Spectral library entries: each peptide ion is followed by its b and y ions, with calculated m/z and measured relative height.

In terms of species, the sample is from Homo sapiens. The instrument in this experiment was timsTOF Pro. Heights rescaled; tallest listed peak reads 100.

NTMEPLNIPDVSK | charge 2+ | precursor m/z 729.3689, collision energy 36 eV
347.138, 23.7 [b3]
448.240, 41.2 [y4]
476.181, 15.2 [b4]
545.293, 27.8 [y5]
658.377, 28.1 [y6]
772.420, 21.6 [y7]
800.361, 20.5 [b7]
885.504, 12.3 [y8]
913.445, 25.7 [b8]
982.557, 100.0 [y9]
1111.599, 22.5 [y10]
1125.525, 14.6 [b10]
1242.640, 21.6 [y11]
1311.625, 14.3 [b12]

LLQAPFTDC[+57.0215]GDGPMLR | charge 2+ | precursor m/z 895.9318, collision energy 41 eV
355.234, 47.7 [b3]
426.271, 100.0 [b4]
573.318, 57.6 [y5]
745.366, 15.2 [y7]
905.397, 33.8 [y8]
1103.519, 38.4 [b10]
1121.471, 17.9 [y10]
1218.546, 35.1 [b11]
1268.540, 13.2 [y11]
1365.593, 83.4 [y12]
1436.630, 27.8 [y13]
1564.688, 47.7 [y14]

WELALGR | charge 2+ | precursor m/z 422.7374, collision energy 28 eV
232.140, 40.8 [y2]
345.224, 34.2 [y3]
416.262, 41.3 [y4]
429.213, 46.7 [b3]
529.346, 100.0 [y5]
658.388, 60.8 [y6]

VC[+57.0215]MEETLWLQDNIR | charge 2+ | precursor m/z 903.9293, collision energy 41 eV
260.106, 63.6 [b2]
391.147, 88.5 [b3]
402.246, 75.8 [y3]
517.273, 66.1 [y4]
520.189, 55.8 [b4]
645.331, 53.3 [y5]
649.232, 45.5 [b5]
750.280, 63.6 [b6]
758.416, 100.0 [y6]
863.364, 33.9 [b7]
944.495, 66.1 [y7]
1049.443, 47.3 [b8]
1057.579, 56.3 [y8]
1158.627, 52.1 [y9]
1162.527, 7.9 [b9]
1287.669, 61.8 [y10]
1416.712, 18.2 [y11]

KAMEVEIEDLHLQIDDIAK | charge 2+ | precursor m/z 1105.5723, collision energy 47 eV
446.261, 48.1 [y4]
559.291, 100.0 [b5]
688.333, 39.7 [b6]
802.430, 45.8 [y7]
1165.658, 82.4 [y10]
1280.684, 43.5 [y11]
1295.630, 55.0 [b11]

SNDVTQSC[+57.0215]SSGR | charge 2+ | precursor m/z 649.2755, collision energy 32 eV
317.109, 88.5 [b3]
416.178, 47.8 [b4]
517.225, 56.6 [b5]
566.235, 70.8 [y5]
653.267, 96.5 [y6]
781.326, 67.2 [y7]
882.373, 61.1 [y8]
892.346, 74.3 [b8]
981.442, 72.6 [y9]
1096.469, 100.0 [y10]

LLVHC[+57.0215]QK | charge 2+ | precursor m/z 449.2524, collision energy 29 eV
227.175, 99.2 [b2]
275.171, 56.9 [y2]
435.202, 76.4 [y3]
463.303, 100.0 [b4]
572.261, 77.2 [y4]
623.333, 55.3 [b5]
671.329, 69.1 [y5]
784.413, 62.6 [y6]

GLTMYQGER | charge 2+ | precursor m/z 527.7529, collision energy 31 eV
304.162, 25.6 [y2]
361.183, 22.8 [y3]
403.201, 22.6 [b4]
489.242, 26.4 [y4]
652.305, 100.0 [y5]
783.345, 33.8 [y6]
884.393, 19.0 [y7]